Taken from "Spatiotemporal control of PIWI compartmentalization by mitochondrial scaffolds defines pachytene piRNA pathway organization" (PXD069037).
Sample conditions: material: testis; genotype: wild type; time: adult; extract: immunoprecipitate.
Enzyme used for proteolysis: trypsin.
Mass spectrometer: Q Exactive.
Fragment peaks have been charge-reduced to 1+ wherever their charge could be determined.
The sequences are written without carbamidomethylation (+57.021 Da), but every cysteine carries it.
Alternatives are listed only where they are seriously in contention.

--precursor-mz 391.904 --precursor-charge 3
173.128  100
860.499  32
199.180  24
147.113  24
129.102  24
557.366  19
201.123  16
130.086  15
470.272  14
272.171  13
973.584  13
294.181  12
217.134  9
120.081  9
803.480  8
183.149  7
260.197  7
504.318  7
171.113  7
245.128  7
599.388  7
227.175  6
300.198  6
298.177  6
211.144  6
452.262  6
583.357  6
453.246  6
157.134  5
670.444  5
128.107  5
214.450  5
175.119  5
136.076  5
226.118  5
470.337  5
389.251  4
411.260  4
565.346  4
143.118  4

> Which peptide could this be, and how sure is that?
SLLGGNKLPFK, probability 99%

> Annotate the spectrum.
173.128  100 a2+
860.499  32 y8+
199.180  24 internal LL-CO
147.113  24 y1+
129.102  24 y1-H2O+
557.366  19 ?
201.123  16 b2+
130.086  15 y1-NH3+
470.272  14 ?
272.171  13 ?
973.584  13 y9+
294.181  12 y2+
217.134  9 internal PF-CO
120.081  9 F immonium
803.480  8 y7+
183.149  7 internal LP-CO
260.197  7 ?
504.318  7 y4+
171.113  7 internal LG
245.128  7 internal PF
599.388  7 ?
227.175  6 internal LL
300.198  6 ?
298.177  6 ?
211.144  6 internal LP
452.262  6 ?
583.357  6 ?
453.246  6 ?
157.134  5 ?
670.444  5 ?
128.107  5 ?
214.450  5 ?
175.119  5 ?
136.076  5 ?
226.118  5 ?
470.337  5 ?
389.251  4 ?
411.260  4 ?
565.346  4 ?
143.118  4 internal LG-CO

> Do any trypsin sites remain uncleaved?
1, namely after K7.

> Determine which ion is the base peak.
Assignment for m/z 173.128: a2+, i.e. the first 2 residues (SL), charge 1+, minus CO.